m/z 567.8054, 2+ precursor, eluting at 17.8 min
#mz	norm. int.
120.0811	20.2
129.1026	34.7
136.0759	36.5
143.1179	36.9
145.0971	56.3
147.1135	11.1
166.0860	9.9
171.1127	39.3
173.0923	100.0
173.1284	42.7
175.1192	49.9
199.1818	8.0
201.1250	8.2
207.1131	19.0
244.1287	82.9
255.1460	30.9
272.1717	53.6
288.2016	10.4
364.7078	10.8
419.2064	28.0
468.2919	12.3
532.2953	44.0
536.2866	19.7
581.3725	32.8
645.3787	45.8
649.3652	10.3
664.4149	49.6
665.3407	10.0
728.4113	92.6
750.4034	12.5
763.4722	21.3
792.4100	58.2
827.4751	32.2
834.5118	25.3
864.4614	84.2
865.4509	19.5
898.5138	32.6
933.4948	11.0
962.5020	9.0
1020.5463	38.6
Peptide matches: {"TAAVM[+15.9949]LLM[+15.9949]PR": "high, 99%"}
Bond coverage: 8 of 9
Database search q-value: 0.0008
Protein match: PTS system galactitol-specific EIIC component (gatC, P69832)
Protein positions: 253-262
Protein's organism: Escherichia coli
Observed mass: 1133.596 Da
Stretches of unproven order: T1-A2
Peak annotations: int AV-28 143.1179; a2 145.0971; int AV 171.1127; b2 173.0923; y1 175.1192; b3 244.1287; y2-17 255.1460; y2 272.1717; y3 419.2064; y4-64 468.2919; y4 532.2953; y5-64 581.3725; y5 645.3787; y6-64 728.4113; y6 792.4100; y7-64 827.4751; y8-64 898.5138

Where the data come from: Source species: Escherichia coli. Experimental condition: strain: JW0336 (Keio collection, lacI deletion); material: affinity-purified Pdu microcompartments; treatment: L-arabinose induction; dose: 0.4% L-arabinose; time: 1 h induction; medium: M9 minimal medium with 0.2% glucose; extract: SDS-PAGE gel band tryptic digest; method: nanoLC C18, solariX XR FT-ICR, HCD MS/MS. Protease used: trypsin. The peptide ions were fragmented by HCD.